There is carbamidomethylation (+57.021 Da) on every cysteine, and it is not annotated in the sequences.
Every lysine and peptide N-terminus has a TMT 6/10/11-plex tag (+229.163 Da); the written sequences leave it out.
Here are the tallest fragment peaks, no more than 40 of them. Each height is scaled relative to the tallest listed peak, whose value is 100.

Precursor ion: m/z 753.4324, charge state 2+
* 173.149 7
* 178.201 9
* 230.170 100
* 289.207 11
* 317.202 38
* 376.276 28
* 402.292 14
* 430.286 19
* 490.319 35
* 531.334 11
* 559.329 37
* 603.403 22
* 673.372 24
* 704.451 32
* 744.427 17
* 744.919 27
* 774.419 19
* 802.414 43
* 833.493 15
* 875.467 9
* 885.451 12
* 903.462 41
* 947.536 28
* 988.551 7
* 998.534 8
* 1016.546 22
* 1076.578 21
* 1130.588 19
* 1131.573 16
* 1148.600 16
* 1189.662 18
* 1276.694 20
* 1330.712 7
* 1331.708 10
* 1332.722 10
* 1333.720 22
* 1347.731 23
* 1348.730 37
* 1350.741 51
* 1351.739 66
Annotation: y1 = 376.276 | y2 = 490.319 | y3 = 603.403 | y4 = 704.451 | y5 = 833.493 | y6 = 947.536 | y7 = 1076.578 | y8 = 1189.662 | b1 = 317.202 | b2 = 430.286 | b3 = 559.329 | b4 = 673.372 | b5 = 802.414 | b6 = 903.462 | b7 = 1016.546 | b8 = 1130.588 | b6-H2O = 885.451 | b7-H2O = 998.534 | a1 = 289.207 | a2 = 402.292 | a3 = 531.334 | a5 = 774.419 | a6 = 875.467 | a7 = 988.551 | precursor-H2O²⁺ = 744.427 | precursor-NH3²⁺ = 744.919 | tag ion = 230.170
Likeliest peptide: SLENETLNK
Confidence in the match: near certain
Elemental formula: C59[13C]8H114N14[15N]2O22; Calculated mass: 1504.8503 Da; Precursor error: -0.0 ppm; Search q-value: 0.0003; Source protein: Eukaryotic translation initiation factor 4B (Eif4b, Q8BGD9); Residues: 445-453; Organism: Mus musculus; Order taken from the database: none

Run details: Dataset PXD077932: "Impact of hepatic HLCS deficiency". In terms of species, the sample is from Mus musculus. Protease for the digest: trypsin. MS/MS on Orbitrap Fusion Lumos, fragmentation by HCD.